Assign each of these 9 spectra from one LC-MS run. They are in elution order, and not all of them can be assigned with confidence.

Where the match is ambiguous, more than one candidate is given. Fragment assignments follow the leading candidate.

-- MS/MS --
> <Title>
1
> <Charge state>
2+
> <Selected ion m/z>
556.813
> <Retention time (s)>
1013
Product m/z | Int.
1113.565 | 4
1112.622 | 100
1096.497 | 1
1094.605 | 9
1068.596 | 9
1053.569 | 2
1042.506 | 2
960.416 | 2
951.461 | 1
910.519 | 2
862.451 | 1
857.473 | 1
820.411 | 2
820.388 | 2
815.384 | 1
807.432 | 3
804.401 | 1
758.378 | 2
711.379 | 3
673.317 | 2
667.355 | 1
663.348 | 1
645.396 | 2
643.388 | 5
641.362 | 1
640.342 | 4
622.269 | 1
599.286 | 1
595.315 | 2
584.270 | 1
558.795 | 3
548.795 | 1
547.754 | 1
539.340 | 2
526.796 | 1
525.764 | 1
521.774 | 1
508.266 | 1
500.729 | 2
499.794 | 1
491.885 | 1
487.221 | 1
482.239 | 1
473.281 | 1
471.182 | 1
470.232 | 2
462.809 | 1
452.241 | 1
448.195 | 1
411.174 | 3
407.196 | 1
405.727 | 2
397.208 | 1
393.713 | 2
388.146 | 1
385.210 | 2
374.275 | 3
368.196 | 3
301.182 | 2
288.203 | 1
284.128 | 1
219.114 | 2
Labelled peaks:
y2	288.203
b4	470.232
y4	473.281
b6	640.342
y6	643.388
b7	711.379
precursor	1112.622
Best hit: RTPDAVANLR - 90%
Residues whose order the peaks leave open: R1-D4, A5-V6, L9-R10

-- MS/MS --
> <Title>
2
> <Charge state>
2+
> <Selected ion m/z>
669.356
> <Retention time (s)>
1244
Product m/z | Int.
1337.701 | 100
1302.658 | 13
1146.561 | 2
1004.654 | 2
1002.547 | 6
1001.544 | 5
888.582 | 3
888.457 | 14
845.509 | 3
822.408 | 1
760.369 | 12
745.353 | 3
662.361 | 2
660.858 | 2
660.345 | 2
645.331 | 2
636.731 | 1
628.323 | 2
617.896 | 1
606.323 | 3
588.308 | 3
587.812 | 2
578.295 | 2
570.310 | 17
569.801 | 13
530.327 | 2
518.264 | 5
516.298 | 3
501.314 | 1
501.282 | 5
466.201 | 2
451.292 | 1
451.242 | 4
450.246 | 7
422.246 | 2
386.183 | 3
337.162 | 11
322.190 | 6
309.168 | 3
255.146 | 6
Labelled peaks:
y2-NH3	255.146
a4	309.168
AHL internal	322.190
b4	337.162
y3-NH3	386.183
b5	450.246
y8++	501.282
y4	516.298
y9++	569.801
y5-NH3	628.323
y5	645.331
precursor-H2O++	660.345
y6	760.369
b8	822.408
y7	888.457
y8	1001.544
y8 M+1	1002.547
b11-NH3	1146.561
precursor	1337.701
Best hit: GAAHLKDELMPR - 99%
Residues whose order the peaks leave open: G1-A3, L9-R12

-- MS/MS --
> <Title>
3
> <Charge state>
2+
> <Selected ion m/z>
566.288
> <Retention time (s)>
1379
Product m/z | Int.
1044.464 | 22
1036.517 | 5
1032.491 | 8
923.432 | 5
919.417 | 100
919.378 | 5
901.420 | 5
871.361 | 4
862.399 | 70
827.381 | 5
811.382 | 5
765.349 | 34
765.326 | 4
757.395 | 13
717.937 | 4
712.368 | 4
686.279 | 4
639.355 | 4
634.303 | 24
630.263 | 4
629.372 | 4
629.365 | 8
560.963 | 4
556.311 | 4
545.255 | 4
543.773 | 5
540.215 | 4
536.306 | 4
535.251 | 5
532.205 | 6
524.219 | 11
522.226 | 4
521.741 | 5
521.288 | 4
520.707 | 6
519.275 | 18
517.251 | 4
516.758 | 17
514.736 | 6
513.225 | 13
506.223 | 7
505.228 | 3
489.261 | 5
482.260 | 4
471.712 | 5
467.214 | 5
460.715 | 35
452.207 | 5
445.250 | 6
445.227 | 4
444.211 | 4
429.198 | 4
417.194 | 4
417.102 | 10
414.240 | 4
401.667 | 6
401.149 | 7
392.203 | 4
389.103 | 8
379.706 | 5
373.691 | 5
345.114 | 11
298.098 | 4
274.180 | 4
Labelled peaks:
GPMD internal	401.149
y4-NH3	445.227
y10++	516.758
y5	519.275
y6	634.303
y7	765.349
y8	862.399
y9-H2O	901.420
y9	919.417
y10	1032.491
Best hit: VLGPMDGEVSK - 99%
Residues whose order the peaks leave open: G7-K11

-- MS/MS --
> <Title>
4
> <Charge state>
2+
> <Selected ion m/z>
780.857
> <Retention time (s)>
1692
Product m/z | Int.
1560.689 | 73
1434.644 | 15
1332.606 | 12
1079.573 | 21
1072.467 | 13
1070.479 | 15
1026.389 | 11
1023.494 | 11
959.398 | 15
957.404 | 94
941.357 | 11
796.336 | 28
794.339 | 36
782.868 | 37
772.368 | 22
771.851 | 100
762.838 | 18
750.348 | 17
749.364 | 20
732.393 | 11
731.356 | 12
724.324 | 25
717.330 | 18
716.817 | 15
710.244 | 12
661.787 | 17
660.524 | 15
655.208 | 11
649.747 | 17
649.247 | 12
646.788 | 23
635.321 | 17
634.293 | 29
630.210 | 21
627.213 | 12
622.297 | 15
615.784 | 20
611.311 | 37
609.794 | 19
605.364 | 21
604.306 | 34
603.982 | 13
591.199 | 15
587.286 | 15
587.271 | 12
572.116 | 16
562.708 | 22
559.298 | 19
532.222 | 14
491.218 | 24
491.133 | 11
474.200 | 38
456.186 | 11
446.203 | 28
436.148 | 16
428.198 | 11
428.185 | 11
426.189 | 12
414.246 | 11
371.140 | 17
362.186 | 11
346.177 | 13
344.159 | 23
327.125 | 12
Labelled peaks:
b4-NH3	327.125
b4	344.159
b5-NH3	474.200
b5	491.218
b6-NH3	587.286
b6	604.306
y6	634.293
y13++	716.817
b7-H2O	749.364
b7-NH3	750.348
precursor-H2O++	771.851
y7	794.339
y8	957.404
y9	1070.479
precursor	1560.689
Best hit: QTGGFIYC(cam)DSEVGK - 90%
Residues whose order the peaks leave open: T2-G4, D9-K14

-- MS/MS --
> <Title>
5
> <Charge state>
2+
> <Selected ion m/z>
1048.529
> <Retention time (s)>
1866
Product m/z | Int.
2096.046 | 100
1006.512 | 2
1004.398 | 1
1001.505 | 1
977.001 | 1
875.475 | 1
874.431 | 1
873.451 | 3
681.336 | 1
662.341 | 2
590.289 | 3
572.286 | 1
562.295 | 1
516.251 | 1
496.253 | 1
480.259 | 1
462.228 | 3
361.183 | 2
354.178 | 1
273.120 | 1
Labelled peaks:
b3	273.120
b4-H2O	354.178
y3	361.183
y4	462.228
a6	562.295
b6-H2O	572.286
b6	590.289
y8	873.451
precursor	2096.046
Best hit: SGQVAFFAASEKPQSVTADR - 90%
Residues whose order the peaks leave open: S1-Q3, V4-F6, F7-K12, P13-V16, A18-R20

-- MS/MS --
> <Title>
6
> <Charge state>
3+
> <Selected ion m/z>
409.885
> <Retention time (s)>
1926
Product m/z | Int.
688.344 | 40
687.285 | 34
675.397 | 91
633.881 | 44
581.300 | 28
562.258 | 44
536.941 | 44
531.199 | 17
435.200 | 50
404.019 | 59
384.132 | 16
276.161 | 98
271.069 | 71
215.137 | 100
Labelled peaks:
b2	215.137
y4	581.300
Best hit: TLGFDIDYRK - 60% / anything else - 40%

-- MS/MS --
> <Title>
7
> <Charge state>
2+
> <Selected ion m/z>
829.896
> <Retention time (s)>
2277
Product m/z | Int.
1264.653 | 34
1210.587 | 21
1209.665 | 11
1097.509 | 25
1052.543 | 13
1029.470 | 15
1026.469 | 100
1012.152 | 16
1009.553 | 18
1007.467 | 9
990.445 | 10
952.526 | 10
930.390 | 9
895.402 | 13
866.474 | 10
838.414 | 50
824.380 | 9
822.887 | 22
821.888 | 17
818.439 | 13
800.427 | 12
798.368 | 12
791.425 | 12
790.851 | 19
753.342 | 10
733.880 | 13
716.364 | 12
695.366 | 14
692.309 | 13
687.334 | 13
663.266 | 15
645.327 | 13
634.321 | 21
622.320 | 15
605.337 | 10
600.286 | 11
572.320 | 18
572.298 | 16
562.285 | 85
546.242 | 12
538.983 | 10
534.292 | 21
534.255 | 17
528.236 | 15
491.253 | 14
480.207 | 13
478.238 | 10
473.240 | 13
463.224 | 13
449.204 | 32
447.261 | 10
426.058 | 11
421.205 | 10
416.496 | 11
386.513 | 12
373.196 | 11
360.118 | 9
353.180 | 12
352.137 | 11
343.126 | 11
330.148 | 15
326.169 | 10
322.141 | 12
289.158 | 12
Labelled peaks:
b4	449.204
y4-NH3	491.253
a5	534.292
b5	562.285
y5	622.320
y12++	687.334
y7	838.414
y9	1026.469
y10	1097.509
y11	1210.587
Best hit: VADYLAGMTDNYAVR - 90%
Residues whose order the peaks leave open: V1-D3, G7-M8, T9-D10, N11-R15

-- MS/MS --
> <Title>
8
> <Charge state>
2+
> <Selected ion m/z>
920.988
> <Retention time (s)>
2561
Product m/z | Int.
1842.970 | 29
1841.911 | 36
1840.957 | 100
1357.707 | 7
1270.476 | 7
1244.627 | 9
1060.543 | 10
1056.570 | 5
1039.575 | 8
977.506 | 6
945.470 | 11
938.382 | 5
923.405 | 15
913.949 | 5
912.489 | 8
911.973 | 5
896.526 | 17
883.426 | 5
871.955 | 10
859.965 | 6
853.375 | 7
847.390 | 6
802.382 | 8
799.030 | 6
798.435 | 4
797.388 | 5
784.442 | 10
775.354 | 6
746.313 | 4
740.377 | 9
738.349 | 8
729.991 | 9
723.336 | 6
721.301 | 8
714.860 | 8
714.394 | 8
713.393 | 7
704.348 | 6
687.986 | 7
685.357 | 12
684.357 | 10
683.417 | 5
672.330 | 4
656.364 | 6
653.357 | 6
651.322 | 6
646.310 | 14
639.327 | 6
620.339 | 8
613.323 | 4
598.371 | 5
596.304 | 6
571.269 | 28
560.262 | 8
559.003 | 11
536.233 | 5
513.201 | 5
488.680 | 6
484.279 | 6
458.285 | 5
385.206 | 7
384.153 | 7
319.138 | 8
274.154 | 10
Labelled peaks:
b4	385.206
b5	484.279
y7	646.310
y8	775.354
b9	896.526
precursor-H2O++	911.973
precursor-NH3++	912.489
y10	945.470
y13	1244.627
y14	1357.707
Best hit: VLDGVLDAIGLEGEGNAAK - 90%
Residues whose order the peaks leave open: V1-G4, D7-I9, G10-L11, G13-K19

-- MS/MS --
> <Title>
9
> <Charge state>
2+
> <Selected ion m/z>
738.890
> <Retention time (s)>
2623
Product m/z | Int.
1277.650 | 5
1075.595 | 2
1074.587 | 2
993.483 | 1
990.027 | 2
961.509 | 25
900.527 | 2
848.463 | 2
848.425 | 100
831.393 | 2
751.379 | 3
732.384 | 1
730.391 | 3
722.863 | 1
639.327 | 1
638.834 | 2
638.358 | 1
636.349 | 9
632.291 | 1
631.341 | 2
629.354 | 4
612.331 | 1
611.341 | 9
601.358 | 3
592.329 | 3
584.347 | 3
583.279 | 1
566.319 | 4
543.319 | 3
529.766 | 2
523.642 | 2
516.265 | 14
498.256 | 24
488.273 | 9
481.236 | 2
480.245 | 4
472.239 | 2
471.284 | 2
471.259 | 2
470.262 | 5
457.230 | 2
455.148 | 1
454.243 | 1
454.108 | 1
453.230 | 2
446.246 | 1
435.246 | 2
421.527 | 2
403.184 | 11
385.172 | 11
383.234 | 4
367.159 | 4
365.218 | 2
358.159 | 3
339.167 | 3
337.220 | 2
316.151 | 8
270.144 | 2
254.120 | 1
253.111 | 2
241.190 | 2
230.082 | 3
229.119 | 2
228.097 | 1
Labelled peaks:
LD internal	229.119
b3	316.151
b4-H2O	385.172
b4	403.184
a5	488.273
b5-H2O	498.256
b5	516.265
a6	601.358
b6-H2O	611.341
b6	629.354
y6	636.349
y12++	638.834
y7	751.379
y8-NH3	831.393
y8	848.425
y9	961.509
y10	1074.587
y10 M+1	1075.595
Best hit: SLDSLLPDAFATAR - 99%
Residues whose order the peaks leave open: S1-L2, A9-R14

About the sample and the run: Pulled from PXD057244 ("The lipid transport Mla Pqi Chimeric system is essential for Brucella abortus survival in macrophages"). Taxon: Brucella abortus. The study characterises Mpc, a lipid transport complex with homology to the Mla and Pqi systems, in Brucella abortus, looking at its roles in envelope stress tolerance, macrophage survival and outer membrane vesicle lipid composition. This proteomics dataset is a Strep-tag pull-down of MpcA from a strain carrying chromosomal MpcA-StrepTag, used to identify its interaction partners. Cells lysed with DDM buffer and sonicated; avidin blocking; MpcA-StrepTag affinity purification on MagStrep XT beads; FASP tryptic digestion; LC-MS/MS on a timsTOF Pro. Experimental condition: material: cell lysate; extract: Strep-tag affinity pull-down of MpcA (MagStrep XT beads). The sample was digested using trypsin. The spectra were recorded on timsTOF Pro.